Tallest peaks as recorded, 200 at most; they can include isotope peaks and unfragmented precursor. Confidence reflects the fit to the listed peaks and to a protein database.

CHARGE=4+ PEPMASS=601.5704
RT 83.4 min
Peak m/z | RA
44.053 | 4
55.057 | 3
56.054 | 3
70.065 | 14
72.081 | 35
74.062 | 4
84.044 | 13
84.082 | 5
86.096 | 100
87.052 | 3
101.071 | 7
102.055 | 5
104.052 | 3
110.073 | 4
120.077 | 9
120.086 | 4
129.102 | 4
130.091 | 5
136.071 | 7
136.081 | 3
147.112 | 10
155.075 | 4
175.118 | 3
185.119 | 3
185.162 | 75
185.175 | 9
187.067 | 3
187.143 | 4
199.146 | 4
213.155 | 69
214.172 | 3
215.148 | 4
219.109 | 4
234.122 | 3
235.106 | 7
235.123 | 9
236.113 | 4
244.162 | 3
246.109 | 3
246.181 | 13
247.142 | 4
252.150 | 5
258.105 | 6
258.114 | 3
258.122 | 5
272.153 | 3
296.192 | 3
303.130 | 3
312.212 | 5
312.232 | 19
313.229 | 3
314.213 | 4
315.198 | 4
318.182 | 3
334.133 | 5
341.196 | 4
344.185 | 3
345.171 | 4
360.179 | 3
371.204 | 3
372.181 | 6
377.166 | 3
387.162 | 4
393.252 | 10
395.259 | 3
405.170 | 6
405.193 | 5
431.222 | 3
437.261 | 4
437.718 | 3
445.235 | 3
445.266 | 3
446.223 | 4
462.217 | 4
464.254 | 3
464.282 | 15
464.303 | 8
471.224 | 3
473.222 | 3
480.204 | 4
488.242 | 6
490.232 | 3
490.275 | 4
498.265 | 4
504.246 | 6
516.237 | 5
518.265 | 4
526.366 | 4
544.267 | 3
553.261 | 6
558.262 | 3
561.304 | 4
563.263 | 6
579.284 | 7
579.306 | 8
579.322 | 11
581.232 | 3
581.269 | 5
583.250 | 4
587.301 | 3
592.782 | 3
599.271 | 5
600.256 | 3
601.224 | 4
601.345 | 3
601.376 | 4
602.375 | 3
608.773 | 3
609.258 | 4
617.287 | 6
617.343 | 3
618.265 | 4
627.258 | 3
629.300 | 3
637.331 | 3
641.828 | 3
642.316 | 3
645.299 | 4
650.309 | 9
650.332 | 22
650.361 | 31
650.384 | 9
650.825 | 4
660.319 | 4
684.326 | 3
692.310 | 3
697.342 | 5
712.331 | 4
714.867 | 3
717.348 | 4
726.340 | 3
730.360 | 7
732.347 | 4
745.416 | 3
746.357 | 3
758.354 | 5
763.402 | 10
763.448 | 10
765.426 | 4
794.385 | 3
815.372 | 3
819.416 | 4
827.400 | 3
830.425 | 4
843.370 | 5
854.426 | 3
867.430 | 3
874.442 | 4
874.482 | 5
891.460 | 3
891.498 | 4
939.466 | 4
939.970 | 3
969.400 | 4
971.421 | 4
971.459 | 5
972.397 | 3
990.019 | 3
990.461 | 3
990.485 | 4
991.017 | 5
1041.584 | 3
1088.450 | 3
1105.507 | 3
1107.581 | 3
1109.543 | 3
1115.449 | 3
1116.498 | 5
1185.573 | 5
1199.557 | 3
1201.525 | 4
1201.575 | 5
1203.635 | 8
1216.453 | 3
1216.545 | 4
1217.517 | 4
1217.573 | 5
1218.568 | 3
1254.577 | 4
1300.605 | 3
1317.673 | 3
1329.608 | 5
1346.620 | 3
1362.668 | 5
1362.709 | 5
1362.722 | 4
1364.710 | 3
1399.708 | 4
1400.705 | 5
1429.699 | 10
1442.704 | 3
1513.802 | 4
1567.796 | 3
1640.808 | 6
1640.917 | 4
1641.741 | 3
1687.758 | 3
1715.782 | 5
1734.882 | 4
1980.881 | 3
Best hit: IVVLTGSPHHPGTSEQLADAFVK (very high)
Modifications: none
Monoisotopic mass: 2402.2594 Da
Explained intensity: 48%
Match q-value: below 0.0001
Protein's organism: Limosilactobacillus reuteri
Order taken from the database: I1-V2, G6-S7, P8-H10, P11-T13, S14-E15
Peak assignments: 147.112 y1 +K | 74.062 y1^2 | 246.181 y2 +V | 393.252 y3 +F | 464.282 y4 +A | 579.306 y5 +D | 650.361 y6 +A | 763.448 y7 +L | 891.498 y8 +Q | 1107.581 y10 +SE | 1362.709 y13 +PGT | 867.430 y16^2 +PHH | 939.466 y18^2 +GS | 990.019 y19^2 +T | 660.319 y19^3 | 213.155 b2 +IV | 312.232 b3 +V | 526.366 b5 +LT | 1041.584 b10 | 1640.808 b16 | 129.102 y1-H2O | 130.091 y1-NH3 | 561.304 y5-H2O | 745.416 y7-H2O | 874.482 y8-NH3 | 437.261 y8-H2O^2 | 1715.782 y16-H2O | 185.162 a2 | 187.067 internal-AD | 199.146 internal-VV | 219.109 internal-AF | 235.123 internal-PH | 246.109 internal-TGS | 247.142 internal-FV | 258.105 internal-EQ | 296.192 internal-VLT-H2O | 314.213 internal-VLT | 318.182 internal-AFV | 372.181 internal-PHH | 405.170 internal-ADAF | 600.256 internal-PGTSEQ | 70.065 imm(P) | 72.081 imm(V) | 84.044 imm(E-H2O) | 84.082 imm(K-NH3) | 86.096 imm(L/I) | 101.071 imm(Q) | 102.055 imm(E) | 110.073 imm(H) | 939.970 y18^2+i

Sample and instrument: The study characterizes membrane vesicles shed by Lactobacillus species and compares the protein content of purified vesicles with that of the producing cell pellets. Vesicles and pellets were harvested at 60 h from anaerobic MRS cultures in biological triplicate and analysed by shotgun proteomics. Conditions of this sample: organism: Lactobacillus reuteri; strain: ATCC 23272; material: cell pellet; time: 60 h growth; medium: MRS broth, anaerobic. Proteins were proteolysed with trypsin. Tandem mass spectra were obtained on TripleTOF 5600.